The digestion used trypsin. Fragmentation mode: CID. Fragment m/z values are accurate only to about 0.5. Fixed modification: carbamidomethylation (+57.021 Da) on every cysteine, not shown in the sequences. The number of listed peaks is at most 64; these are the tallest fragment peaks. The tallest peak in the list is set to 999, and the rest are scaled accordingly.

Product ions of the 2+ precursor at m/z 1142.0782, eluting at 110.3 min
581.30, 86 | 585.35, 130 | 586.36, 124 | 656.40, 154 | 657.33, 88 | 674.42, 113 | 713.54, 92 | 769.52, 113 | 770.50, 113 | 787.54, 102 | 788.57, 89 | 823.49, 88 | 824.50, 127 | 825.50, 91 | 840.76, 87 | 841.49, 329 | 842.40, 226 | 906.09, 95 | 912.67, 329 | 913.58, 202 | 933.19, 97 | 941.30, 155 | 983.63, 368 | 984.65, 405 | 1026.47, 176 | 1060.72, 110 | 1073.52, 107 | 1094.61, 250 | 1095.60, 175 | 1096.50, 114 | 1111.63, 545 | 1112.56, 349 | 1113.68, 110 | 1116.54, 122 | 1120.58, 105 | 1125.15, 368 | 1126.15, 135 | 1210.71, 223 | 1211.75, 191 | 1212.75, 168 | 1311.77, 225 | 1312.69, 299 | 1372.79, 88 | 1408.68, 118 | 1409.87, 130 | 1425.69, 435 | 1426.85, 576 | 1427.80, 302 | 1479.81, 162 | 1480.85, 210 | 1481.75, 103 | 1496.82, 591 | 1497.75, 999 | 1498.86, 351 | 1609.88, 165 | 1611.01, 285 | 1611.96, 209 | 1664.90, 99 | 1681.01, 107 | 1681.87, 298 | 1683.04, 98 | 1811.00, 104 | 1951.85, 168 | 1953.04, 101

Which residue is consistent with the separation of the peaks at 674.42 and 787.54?
The gap equals 113.12 and corresponds to leucine or isoleucine (L/I), which has a residue mass of 113.08.

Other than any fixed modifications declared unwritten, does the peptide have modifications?
No, none.

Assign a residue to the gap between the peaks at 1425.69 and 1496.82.
The two peaks differ by 71.13; this matches alanine (A), residue mass 71.04.

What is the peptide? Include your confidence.
MTGLAEAIANTVQAAQQHDSVK [99%]

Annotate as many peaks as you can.
585.35 (y5 or b6-H2O), 656.40 (b7-H2O), 674.42 (b7), 713.54 (y6 or y13++), 769.52 (b8-H2O), 787.54 (b8), 823.49 (y7-H2O), 824.50 (y7-NH3), 841.49 (y7), 842.40 (y7 iso1), 912.67 (y8), 913.58 (y8 iso1), 941.30 (y18++), 983.63 (y9), 1073.52 (b11), 1094.61 (y10-NH3), 1095.60 (y10-NH3 iso1), 1111.63 (y10), 1112.56 (y10 iso1), 1210.71 (y11), 1211.75 (y11 iso1), 1311.77 (y12), 1425.69 (y13), 1479.81 (y14-NH3), 1496.82 (y14), 1609.88 (y15), 1681.01 (y16), 1681.87 (b17-NH3), 1683.04 (b17-NH3 iso1)